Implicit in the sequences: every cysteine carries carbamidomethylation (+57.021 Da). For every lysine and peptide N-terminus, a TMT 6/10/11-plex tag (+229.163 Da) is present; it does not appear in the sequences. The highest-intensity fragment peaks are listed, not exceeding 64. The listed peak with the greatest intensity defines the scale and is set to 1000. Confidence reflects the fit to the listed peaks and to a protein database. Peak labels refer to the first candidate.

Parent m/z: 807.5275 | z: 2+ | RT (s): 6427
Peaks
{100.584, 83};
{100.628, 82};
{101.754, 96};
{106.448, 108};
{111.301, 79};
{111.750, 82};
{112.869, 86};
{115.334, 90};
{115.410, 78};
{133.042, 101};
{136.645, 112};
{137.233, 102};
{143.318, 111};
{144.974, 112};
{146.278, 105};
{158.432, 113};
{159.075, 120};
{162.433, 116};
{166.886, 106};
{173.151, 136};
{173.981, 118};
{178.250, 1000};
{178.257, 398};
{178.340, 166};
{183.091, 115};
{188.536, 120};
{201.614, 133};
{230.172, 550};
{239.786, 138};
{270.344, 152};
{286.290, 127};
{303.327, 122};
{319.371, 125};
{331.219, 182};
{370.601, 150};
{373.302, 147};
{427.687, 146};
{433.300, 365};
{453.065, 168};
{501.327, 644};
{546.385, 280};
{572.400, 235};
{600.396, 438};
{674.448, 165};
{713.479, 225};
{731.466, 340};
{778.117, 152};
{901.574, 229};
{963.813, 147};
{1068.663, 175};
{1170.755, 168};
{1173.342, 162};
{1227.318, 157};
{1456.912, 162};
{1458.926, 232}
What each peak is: 433.300 is y2, 546.385 is y3, 674.448 is y4, 731.466 is y5, 901.574 is y7, 1170.755 is y10, 331.219 is b1, 501.327 is b3, 600.396 is b4, 713.479 is b5, 1068.663 is b9, 572.400 is a4, 230.172 is whole tag
Candidate: TLGVLGLGQIGK - 0.99
PTMs: only the fixed ones; Backbone bonds with an ion: 9 of 11; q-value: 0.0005; From protein: D-isomer specific 2-hydroxyacid dehydrogenase NAD-binding (Dhaf_2054, B8FRV3); Order not fixed by the main ion series: G6-L7, G11-K12

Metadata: The sample was obtained from Desulfitobacterium hafniense DCB-2. Recorded for this sample: strain: DCB-2; material: cells; extract: OFF-Gel peptide fraction; fraction: 12. Protease used: trypsin. Tandem mass spectra were obtained on Orbitrap Fusion Lumos by means of HCD fragmentation.